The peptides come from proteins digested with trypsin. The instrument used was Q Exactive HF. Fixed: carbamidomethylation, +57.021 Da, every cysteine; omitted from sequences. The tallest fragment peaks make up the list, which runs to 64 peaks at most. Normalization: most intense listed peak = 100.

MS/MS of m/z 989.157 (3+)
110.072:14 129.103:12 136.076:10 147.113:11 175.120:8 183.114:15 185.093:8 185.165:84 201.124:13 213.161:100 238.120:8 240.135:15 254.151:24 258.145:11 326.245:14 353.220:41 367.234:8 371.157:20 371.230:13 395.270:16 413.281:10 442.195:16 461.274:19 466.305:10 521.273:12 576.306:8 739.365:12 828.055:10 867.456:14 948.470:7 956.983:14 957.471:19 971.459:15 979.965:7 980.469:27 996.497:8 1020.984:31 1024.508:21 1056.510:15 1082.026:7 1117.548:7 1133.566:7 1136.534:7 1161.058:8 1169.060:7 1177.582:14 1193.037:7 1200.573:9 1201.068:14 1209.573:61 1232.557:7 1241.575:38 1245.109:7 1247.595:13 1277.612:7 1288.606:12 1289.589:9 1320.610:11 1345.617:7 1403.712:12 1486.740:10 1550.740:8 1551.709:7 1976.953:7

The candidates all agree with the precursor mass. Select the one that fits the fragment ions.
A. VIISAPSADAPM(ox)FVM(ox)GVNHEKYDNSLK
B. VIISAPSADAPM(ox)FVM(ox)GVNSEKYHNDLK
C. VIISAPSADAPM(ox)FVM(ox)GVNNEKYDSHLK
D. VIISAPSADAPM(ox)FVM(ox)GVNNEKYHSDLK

A, i.e. VIISAPSADAPM(ox)FVM(ox)GVNHEKYDNSLK.

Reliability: very high
Fragment annotation: immonium H (110.072) | y1-18 (129.103) | immonium Y (136.076) | y1 (147.113) | IS-18 internal (183.114) | PS internal (185.093) | a2 (185.165) | IS internal (201.124) | b2 (213.161) | EK-18 internal (240.135) | EK internal (258.145) | b3 (326.245) | PSAD internal (371.157) | b4-18 (395.270) | b4 (413.281) | PSADA internal (442.195) | y4 (461.274) | b5-18 (466.305) | y5 (576.306) | y6 (739.365) | y7 (867.456) | y8 (996.497) | y17^2 (1020.984) | y18-64^2 (1024.508) | y18^2 (1056.510) | y9 (1133.566) | y21-64^2 (1161.058) | y21^2 (1193.037) | y22-64^2 (1209.573) | y22-18^2 (1232.557) | y22^2 (1241.575) | y10 (1247.595) | y24-64^2 (1288.606) | y24^2 (1320.610) | y12 (1403.712) | y13-64 (1486.740) | y13 (1550.740) | y17-64 (1976.953)